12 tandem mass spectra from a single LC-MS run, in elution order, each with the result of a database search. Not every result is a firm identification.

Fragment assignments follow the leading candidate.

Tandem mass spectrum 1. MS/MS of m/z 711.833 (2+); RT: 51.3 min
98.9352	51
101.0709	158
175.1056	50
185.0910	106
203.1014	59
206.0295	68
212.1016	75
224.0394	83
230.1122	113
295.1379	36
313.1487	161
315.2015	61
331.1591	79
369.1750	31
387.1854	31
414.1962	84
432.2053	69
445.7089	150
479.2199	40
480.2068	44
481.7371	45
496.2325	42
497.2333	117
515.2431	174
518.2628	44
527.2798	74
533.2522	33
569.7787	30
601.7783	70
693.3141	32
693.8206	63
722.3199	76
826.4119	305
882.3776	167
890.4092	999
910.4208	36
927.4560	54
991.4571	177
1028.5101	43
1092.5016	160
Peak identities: y5 = 518.26, y7 = 722.32, y9 = 890.41, y9++ = 445.71, y10 = 991.46, y10++ = 496.23, y11 = 1092.50, b2 = 203.10, b3 = 331.16, b4 = 432.21, b5 = 533.25, y9-CH4SO = 826.41, y10-CH4SO = 927.46, y11-CH4SO = 1028.51, y12-H2O++ = 601.78, b2-H2O = 185.09, b3-H2O = 313.15, b4-H2O = 414.20, b5-H2O = 515.24, a2 = 175.11, int TQ-H2O = 212.10, int TQ = 230.11, imm Q = 101.07
Likeliest peptide: TTQTTPAGM[Oxidation]SAANR
ID confidence: 0.90
Monoisotopic mass: 1421.6569 Da
Cleavage: one end was not made by the enzyme

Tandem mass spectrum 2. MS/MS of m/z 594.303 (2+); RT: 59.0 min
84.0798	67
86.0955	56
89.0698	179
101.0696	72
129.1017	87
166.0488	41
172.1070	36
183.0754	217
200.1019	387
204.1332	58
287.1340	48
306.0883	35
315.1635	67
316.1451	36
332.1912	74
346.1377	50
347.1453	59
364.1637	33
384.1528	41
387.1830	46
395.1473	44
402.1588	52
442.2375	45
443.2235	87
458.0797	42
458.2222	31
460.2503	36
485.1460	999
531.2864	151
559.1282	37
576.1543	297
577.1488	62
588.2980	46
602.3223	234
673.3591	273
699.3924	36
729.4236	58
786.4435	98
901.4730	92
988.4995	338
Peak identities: no ion series assigned
Likeliest peptide: unidentified

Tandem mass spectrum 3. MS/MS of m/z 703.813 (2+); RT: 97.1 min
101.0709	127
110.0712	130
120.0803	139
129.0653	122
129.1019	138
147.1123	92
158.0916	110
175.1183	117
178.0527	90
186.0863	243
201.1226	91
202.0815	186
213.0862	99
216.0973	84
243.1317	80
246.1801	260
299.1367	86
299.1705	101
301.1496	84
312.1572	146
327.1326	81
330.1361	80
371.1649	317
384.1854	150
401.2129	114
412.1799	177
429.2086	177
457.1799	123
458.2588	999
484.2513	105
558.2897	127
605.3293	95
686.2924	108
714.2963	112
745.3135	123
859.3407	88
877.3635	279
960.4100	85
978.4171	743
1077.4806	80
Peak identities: y3 = 371.16, y4 = 484.25, y6 = 714.30, y7 = 877.36, y8 = 978.42, y9 = 1077.48, b2 = 129.07, b3 = 216.10, b4 = 330.14, b5 = 429.21, y8-H2O = 960.41, b5-NH3 = 412.18, a2 = 101.07, a5 = 401.21, int SNV = 301.15, imm H = 110.07
Likeliest peptide: GASNVTYDDIHNT
ID confidence: 0.99
Monoisotopic mass: 1405.6110 Da
Cleavage: one end was not made by the enzyme

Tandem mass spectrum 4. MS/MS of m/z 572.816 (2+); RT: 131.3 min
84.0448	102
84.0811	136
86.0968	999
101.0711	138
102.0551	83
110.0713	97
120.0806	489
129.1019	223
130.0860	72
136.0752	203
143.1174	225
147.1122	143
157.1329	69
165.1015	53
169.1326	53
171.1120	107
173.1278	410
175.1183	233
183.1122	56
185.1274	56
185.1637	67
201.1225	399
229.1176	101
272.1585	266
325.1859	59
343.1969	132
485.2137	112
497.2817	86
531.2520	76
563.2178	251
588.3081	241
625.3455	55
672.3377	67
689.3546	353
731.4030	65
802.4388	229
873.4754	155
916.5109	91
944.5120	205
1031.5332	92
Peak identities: y1 = 175.12, y5 = 588.31, y6 = 689.35, y7 = 802.44, y8 = 873.48, y9 = 944.51, b2 = 201.12, b3 = 272.16, b4 = 343.20, b2-H2O = 183.11, b4-H2O = 325.19, a2 = 173.13, int LA-CO = 157.13, int LA = 185.13, int EV = 229.12, imm E-H2O = 84.04, imm L/I = 86.10, imm Q = 101.07, imm E = 102.06
Likeliest peptide: SLAALTGEVQR
ID confidence: 0.99
Monoisotopic mass: 1143.6248 Da
Cleavage: one end was not made by the enzyme

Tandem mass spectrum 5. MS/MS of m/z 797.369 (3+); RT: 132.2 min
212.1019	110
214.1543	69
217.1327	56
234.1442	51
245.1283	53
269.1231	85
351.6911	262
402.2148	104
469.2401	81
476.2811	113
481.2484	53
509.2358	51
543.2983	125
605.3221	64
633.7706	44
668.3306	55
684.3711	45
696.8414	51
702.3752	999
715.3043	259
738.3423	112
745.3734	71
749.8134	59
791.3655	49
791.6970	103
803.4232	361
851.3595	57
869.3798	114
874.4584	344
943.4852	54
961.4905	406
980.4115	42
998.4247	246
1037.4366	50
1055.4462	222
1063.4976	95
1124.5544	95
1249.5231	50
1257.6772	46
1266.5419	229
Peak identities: y2 = 234.14, y4 = 476.28, y5 = 605.32, y6 = 702.38, y6++ = 351.69, y7 = 803.42, y7++ = 402.21, y8 = 874.46, y9 = 961.49, y9++ = 481.25, y10 = 1124.55, y12++ = 668.33, y13++ = 696.84, b2 = 245.13, b4 = 509.24, b6 = 738.34, b7 = 869.38, b8 = 998.42, b9 = 1055.45, b11 = 1266.54, y6-H2O = 684.37, y9-H2O = 943.49, b8-H2O = 980.41, b9-H2O = 1037.44, b11-NH3 = 1249.52, a2 = 217.13, p-H2O+++ = 791.37, p-NH3+++ = 791.70, int PN = 212.10, int GPN = 269.12, int PEGK[Carbamidomethyl] = 469.24
Likeliest peptide: FPYTTQMEGPNYSATPEGK[Carbamidomethyl]SK
ID confidence: 0.70
Alternative assignments: another sequence or form [0.30]

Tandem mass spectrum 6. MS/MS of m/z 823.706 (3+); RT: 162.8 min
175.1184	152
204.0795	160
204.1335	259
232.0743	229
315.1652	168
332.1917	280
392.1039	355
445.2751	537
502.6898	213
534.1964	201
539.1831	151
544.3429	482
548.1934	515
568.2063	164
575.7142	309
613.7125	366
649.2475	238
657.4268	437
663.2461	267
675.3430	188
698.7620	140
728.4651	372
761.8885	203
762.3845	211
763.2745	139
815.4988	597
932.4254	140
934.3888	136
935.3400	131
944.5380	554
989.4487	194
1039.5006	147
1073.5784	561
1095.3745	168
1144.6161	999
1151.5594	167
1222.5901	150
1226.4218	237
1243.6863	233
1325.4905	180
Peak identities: y2 = 204.13, y3 = 332.19, y4 = 445.28, y5 = 544.34, y6 = 657.43, y7 = 728.47, y8 = 815.50, y9 = 944.54, y10 = 1073.58, y11 = 1144.62, y12 = 1243.69, y18++ = 1039.50, b2 = 232.07, b3 = 392.10, b8 = 1095.37, b8++ = 548.19, b9 = 1226.42, b9++ = 613.71, b10 = 1325.49, b10++ = 663.25, b11++ = 698.76, y3-NH3 = 315.17, b8-H2O++ = 539.18, a2 = 204.08
Likeliest peptide: C[Carbamidomethyl]AC[Carbamidomethyl]PK[Carbamidomethyl]C[Carbamidomethyl]TC[Carbamidomethyl]MVAEESAIVLQGK
ID confidence: 0.70
Alternative assignments: another sequence or form [0.30]

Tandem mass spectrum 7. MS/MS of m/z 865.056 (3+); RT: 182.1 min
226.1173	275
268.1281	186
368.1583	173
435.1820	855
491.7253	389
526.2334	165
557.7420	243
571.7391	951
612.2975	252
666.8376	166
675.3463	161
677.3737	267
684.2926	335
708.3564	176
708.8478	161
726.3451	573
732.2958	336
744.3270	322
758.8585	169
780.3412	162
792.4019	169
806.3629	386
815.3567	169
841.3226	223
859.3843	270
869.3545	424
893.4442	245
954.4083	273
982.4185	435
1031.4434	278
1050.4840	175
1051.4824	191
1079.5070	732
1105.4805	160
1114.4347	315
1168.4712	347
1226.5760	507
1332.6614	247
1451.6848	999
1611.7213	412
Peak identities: y5 = 677.37, y6 = 792.40, y7 = 893.44, y9 = 1079.51, y10 = 1226.58, y12 = 1451.68, y12++ = 726.35, y13 = 1611.72, y13++ = 806.36, b6 = 732.30, b7 = 869.35, b7++ = 435.18, b8++ = 491.73, b9++ = 571.74, b11++ = 684.29, p-NH3+++ = 859.38, int PQ = 226.12
Likeliest peptide: M[Oxidation]PD[Dehydrated]YINHIC[Carbamidomethyl]PQFGETDINFQR
ID confidence: 0.35
Alternative assignments: another sequence or form [0.65]

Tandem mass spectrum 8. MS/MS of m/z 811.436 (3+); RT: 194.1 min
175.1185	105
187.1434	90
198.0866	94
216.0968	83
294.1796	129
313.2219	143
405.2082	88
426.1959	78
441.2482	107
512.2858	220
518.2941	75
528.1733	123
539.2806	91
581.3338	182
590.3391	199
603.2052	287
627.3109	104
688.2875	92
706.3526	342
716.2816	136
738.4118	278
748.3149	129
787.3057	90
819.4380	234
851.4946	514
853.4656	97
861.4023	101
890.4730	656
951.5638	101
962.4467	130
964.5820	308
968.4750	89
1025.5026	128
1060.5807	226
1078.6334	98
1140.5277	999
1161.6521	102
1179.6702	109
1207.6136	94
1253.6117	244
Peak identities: y2 = 294.18, y3 = 441.25, y4 = 512.29, y8 = 968.48, y9 = 1025.50, y10 = 1140.53, y11 = 1253.61, y11++ = 627.31, b3 = 313.22, b8 = 738.41, b9 = 851.49, b10 = 964.58, b12 = 1179.67, b12++ = 590.34, b12-H2O = 1161.65, b12-H2O++ = 581.33, int NT-H2O = 198.09, int NT = 216.10, int PDGGV = 426.20, int PDGGVI = 539.28
Likeliest peptide: KALPDGGVIINTLN[Deamidated]GDQNVAFFK
ID confidence: 0.99
Monoisotopic mass: 2431.2747 Da

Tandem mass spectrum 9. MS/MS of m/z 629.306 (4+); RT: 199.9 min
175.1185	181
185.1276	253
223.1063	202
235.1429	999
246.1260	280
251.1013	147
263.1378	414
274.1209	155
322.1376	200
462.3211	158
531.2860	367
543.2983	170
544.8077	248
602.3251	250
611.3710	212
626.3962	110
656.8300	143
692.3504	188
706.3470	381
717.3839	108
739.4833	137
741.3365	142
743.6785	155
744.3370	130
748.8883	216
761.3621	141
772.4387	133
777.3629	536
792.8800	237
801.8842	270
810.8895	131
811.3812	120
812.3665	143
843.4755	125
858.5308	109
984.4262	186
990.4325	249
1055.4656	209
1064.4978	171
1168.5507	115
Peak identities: no ion series assigned
Likeliest peptide: unassigned

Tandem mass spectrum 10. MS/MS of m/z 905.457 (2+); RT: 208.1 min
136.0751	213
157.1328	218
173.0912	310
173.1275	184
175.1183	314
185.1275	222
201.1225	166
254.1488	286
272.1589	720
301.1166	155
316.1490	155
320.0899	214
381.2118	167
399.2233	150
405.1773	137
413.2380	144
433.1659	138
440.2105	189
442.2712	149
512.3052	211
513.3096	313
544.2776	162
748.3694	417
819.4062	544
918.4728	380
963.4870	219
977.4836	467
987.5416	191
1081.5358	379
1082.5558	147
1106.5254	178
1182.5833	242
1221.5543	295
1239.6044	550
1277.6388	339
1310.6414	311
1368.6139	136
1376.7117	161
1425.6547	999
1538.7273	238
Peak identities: y1 = 175.12, y8 = 963.49, y11 = 1277.64, y12 = 1376.71, b3 = 320.09
Likeliest peptide: DM[Oxidation]GLVSQVFDQDVLAR as its M+1 isotope
ID confidence: 0.55
Alternative assignments: another sequence or form [0.45]

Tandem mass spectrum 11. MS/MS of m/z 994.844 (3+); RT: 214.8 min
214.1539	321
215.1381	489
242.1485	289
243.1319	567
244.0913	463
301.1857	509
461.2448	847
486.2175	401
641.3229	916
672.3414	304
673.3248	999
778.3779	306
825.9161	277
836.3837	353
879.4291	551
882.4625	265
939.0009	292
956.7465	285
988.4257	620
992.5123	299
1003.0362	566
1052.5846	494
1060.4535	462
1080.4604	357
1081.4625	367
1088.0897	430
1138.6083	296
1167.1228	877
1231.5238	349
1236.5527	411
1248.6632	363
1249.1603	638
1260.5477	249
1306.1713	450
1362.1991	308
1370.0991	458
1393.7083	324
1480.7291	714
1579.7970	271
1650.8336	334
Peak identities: y3 = 301.19, y6 = 641.32, y7 = 778.38, y8 = 879.43, y9 = 992.51, y13 = 1393.71, y14 = 1480.73, y15 = 1579.80, y16 = 1650.83, y16++ = 825.92, y17++ = 882.46, y18++ = 939.00, y19++ = 1003.04, y20++ = 1052.58, y21++ = 1088.09, y22++ = 1138.61, y23++ = 1167.12, y24++ = 1248.66, y25++ = 1306.17, b2 = 243.13, b4 = 486.22, a2 = 215.14, int QL-CO = 214.15, int QL = 242.15, int QD = 244.09, y24++ iso1 = 1249.16
Likeliest peptide: LEQDYGTAVQLLAVSSNSLITHPQDGPK as its M+1 isotope
ID confidence: 0.99
Monoisotopic mass: 2980.5142 Da

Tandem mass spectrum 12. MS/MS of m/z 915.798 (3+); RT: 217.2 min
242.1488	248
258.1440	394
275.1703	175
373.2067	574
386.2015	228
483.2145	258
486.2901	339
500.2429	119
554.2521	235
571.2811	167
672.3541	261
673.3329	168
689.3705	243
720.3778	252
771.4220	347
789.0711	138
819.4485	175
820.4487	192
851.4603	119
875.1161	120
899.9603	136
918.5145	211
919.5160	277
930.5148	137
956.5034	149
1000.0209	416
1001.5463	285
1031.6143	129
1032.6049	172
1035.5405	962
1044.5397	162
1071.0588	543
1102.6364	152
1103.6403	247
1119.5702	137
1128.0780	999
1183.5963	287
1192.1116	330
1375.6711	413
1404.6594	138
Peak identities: y13 = 1404.66, b2 = 242.15, y2-H2O = 258.14
Likeliest peptide: QLWPSTEIVGVEPVDADAMTQSLEK as its M+2 isotope
ID confidence: 0.45
Alternative assignments: YLHHYNFPPFSVGEVRPMRSPGR as its M+2 isotope [0.10]; another sequence or form [0.45]

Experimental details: Proteins extracted in 2% SDC with sonication, reduced, alkylated and digested twice with trypsin, desalted on C18 tips; label-free reverse-phase nanoLC (180 min gradient) on a Q Exactive Plus, positive mode, top-10 HCD. Sample details: organism: Synechococcus; treatment: cyanophage infection. Peptides were produced with trypsin as the protease. How were the ions fragmented? By HCD.